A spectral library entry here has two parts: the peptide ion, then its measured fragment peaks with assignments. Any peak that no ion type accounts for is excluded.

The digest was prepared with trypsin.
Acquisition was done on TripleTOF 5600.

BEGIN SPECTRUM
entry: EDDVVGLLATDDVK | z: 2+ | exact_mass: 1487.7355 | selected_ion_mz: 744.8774
#ProductMz;Abundance;ion
129.104;0.05;y1-H2O
147.113;0.04;y1
227.066;0.10;b2-H2O
246.185;0.05;y2
284.198;0.05;int(GLL)
332.108;0.09;a3
342.094;0.33;b3-H2O
360.106;0.34;b3
361.208;0.08;y3
403.149;0.08;int(ATDD)
431.182;0.17;a4
441.166;0.13;b4-H2O
459.174;0.37;b4
476.231;0.10;y4
530.248;0.10;a5
540.233;0.06;b5-H2O
558.248;0.17;b5
577.292;0.20;y5
597.251;0.08;b6-H2O
648.324;0.38;y6
710.341;0.09;b7-H2O
728.341;0.18;b7
735.862;0.04;precursor-H2O^2
761.411;0.50;y7
874.484;0.10;y8
912.483;0.07;b9
931.505;1.00;y9
1030.582;0.56;y10
1129.645;0.04;y11
1488.745;0.69;precursor
END SPECTRUM
Estimated probability: 99%

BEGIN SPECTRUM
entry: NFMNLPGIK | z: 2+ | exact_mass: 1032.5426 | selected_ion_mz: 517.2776
#ProductMz;Abundance;ion
104.055;0.10;immonium M
120.083;0.22;immonium F
234.126;0.52;a2
245.093;0.07;b2-NH3
246.091;0.15;int(MN)
262.120;0.18;b2
268.166;0.10;int(LPG)
375.151;0.06;b3-H2O
393.156;0.07;b3
414.270;0.72;y4
507.205;0.05;b4
527.354;0.09;y5
624.362;0.09;y6-NH3
641.397;0.43;y6
755.404;0.04;y7-NH3
772.443;1.00;y7
919.507;0.07;y8
END SPECTRUM
Estimated probability: 99%

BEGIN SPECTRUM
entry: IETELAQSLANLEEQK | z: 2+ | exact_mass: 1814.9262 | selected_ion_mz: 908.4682
#ProductMz;Abundance;ion
215.135;0.01;a2
231.098;0.02;int(ET)
243.136;0.04;b2
258.147;0.02;y2-NH3
275.169;0.03;y2
326.175;0.02;b3-H2O
344.181;0.06;b3
386.205;0.03;y3-H2O
404.217;0.06;y3
455.210;0.04;b4-H2O
473.222;0.05;b4
533.254;0.09;y4
558.317;0.02;a5
568.293;0.03;b5-H2O
586.310;0.03;b5
646.336;0.04;y5
657.347;0.05;b6
743.367;0.03;y6-NH3
760.382;0.10;y6
785.406;0.04;b7
831.421;0.12;y7
944.502;0.09;y8
967.503;0.03;b9-H2O
985.526;0.02;b9
1013.534;0.02;y9-H2O
1031.535;0.15;y9
1056.552;0.03;b10
1142.571;0.05;y10-NH3
1159.606;0.13;y10
1170.613;0.02;b11
1230.636;0.16;y11
1283.688;0.05;b12
1326.692;0.02;y12-NH3
1343.719;0.05;y12
1412.727;0.03;b13
1472.768;0.02;y13
1815.929;1.00;precursor
END SPECTRUM
Estimated probability: 99%

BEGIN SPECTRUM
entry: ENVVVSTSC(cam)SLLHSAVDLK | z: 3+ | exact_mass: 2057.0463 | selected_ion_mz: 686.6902
#ProductMz;Abundance;ion
129.102;0.06;y1-H2O
147.112;0.09;y1
226.084;0.34;b2-H2O
242.186;0.07;y2-H2O
244.094;0.57;b2
260.196;0.33;y2
325.151;0.51;b3-H2O
343.162;0.42;b3
375.231;0.10;y3
424.219;0.43;b4-H2O
425.210;0.07;b4-NH3
436.149;0.06;int(STSC(cam))
442.226;0.27;b4
474.287;0.07;y4
523.292;0.23;b5-H2O
632.362;0.21;y6
665.346;0.14;y12^2
681.024;0.09;precursor-NH3^3
715.877;0.09;y13^2
751.410;0.06;y7-H2O
769.419;0.28;y7
882.503;0.19;y8
995.580;0.11;y9
1082.622;0.16;y10
1242.644;0.12;y11
1329.693;0.13;y12
1517.767;1.00;y14
1616.842;0.89;y15
1715.910;0.51;y16
1814.968;0.16;y17
2058.065;0.34;precursor
END SPECTRUM
Estimated probability: 99%

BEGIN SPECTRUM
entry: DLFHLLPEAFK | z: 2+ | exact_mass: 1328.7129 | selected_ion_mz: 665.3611
#ProductMz;Abundance;ion
110.072;0.09;immonium H
120.080;0.05;immonium F
129.103;0.04;y1-H2O
147.111;0.04;y1
201.121;0.05;a2
294.179;0.09;y2
365.223;0.08;y3
477.769;0.05;y8^2
513.244;0.07;b4
591.315;0.12;y5
598.333;0.07;a5
626.325;0.21;b5
704.395;0.21;y6
739.424;0.15;b6
817.473;0.07;y7
954.553;0.05;y8
1036.560;0.05;b9
1101.618;0.05;y9
1183.598;0.03;b10
1329.718;1.00;precursor
END SPECTRUM
Estimated probability: 99%

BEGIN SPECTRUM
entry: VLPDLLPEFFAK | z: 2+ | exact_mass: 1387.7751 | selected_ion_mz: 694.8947
#ProductMz;Abundance;ion
120.081;0.02;immonium F
147.115;0.02;y1
185.163;0.09;a2
213.086;0.26;int(PD)
213.160;0.05;b2
218.150;0.03;y2
227.105;0.07;int(PE)
326.172;0.40;int(LPD)
365.220;0.08;y3
374.170;0.10;int(PEF)
425.240;0.03;b4
512.287;0.11;y4
588.821;0.97;y10^2
592.274;0.11;int(PEFFA)
651.404;0.06;b6
720.379;0.02;y6-H2O
738.382;1.00;y6
851.472;0.28;y7
964.555;0.13;y8
1079.583;0.15;y9
1176.630;0.47;y10
1388.783;0.22;precursor
END SPECTRUM
Estimated probability: 99%